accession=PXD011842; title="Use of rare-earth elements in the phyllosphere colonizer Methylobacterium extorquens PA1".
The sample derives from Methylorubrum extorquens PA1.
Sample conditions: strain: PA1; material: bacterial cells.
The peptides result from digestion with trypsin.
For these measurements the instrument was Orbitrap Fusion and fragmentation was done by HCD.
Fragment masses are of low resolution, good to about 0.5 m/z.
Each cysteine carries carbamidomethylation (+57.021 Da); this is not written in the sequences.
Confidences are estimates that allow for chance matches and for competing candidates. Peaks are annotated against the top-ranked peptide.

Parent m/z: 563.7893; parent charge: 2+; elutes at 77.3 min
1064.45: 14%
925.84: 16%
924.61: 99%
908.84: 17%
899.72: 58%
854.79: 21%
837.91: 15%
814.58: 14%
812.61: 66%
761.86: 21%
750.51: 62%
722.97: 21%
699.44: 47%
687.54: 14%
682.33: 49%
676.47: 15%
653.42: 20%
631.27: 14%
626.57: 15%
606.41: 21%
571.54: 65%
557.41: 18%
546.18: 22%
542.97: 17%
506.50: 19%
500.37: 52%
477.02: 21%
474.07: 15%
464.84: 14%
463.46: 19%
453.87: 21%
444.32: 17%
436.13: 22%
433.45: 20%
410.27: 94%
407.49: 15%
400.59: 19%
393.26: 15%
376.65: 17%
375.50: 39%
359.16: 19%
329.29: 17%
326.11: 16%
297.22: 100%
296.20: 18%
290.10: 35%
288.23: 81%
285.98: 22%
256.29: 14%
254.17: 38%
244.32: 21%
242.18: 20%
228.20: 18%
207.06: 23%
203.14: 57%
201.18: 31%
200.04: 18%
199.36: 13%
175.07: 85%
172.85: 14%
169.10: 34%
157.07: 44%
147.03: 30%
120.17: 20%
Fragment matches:
mz,ion
288.23,y2 +LR
506.50,y4 +AF
653.42,y5 +F
750.51,y6 +P
924.61,y8 +SS
203.14,b2 +MA
290.10,b3 +S
474.07,b5 +SP
157.07,y1-H2O
359.16,b4-H2O
175.07,y1 or a2
120.17,imm(F)
Best match: MASSPFAFLR 99%
Formula: C52H79N13O13S
Precursor mass error: -0.0 ppm
Matched intensity: 29%
Precursor neutral mass: 1125.564 Da
Stretches of unproven order: M1-A2, A7-F8, L9-R10